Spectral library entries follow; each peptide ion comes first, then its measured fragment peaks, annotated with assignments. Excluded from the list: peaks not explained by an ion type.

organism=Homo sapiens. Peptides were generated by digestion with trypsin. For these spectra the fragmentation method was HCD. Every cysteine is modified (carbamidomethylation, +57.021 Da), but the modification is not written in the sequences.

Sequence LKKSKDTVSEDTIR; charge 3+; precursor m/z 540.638
175.119 19 = y1 | 189.087 5 = internal DT-CO | 216.134 10 = internal KS | 217.082 11 = internal DT | 225.159 4 = b2-NH3
242.186 10 = b2 | 271.177 3 = y2-NH3 | 288.204 3 = y2 | 344.230 5 = internal KKS | 371.238 2 = y3-H2O
389.250 40 = y3 | 450.779 14 = b8^2 | 459.257 4 = internal KSKD | 502.942 3 = y13^3 | 504.277 34 = y4
585.412 3 = b5 | 616.329 4 = b11^2 | 625.819 8 = y11^2 | 633.319 21 = y5 | 680.857 10 = y12-H2O^2
681.357 14 = y12-NH3^2 | 689.862 57 = y12^2 | 700.437 3 = b6 | 702.346 4 = y6-H2O | 720.353 100 = y6
753.909 5 = y13^2 | 754.411 9 = y13^2 M+1 | 819.417 12 = y7 | 920.472 17 = y8 | 1018.481 4 = y9-NH3
1035.500 21 = y9 | 1250.622 4 = y11
ID confidence: very high

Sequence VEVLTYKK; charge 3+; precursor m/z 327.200
129.103 59 = y1-H2O | 130.087 8 = y1-NH3 | 136.076 11 = imm. Y | 147.113 14 = y1 | 185.166 26 = internal VL-CO
187.144 4 = internal LT-CO | 197.129 3 = internal LT-H2O | 201.124 100 = a2 | 211.108 10 = b2-H2O | 213.160 11 = internal VL
215.140 5 = internal LT | 229.119 39 = b2 | 237.124 7 = internal TY-CO | 257.198 6 = y2-H2O | 258.182 2 = y2-NH3
265.118 4 = internal TY | 270.162 4 = y4^2 | 275.209 31 = y2 | 292.166 27 = internal YK | 296.198 3 = internal VLT-H2O
310.178 2 = b3-H2O | 314.208 1 = internal VLT | 317.702 2 = y5-H2O^2 | 324.193 6 = internal EVL-H2O | 342.203 1 = internal EVL
367.234 4 = y6-H2O^2 | 375.203 1 = internal TYK-H2O | 376.241 11 = y6^2 | 393.214 5 = internal TYK | 420.264 1 = y3-H2O
431.757 66 = y7-H2O^2 | 438.273 34 = y3 | 440.762 10 = y7^2 | 506.297 3 = internal LTYK | 521.311 5 = y4-H2O
524.309 3 = b5-H2O | 539.321 94 = y4 | 634.395 13 = y5-H2O | 652.405 87 = y5 | 751.474 5 = y6
ID confidence: very high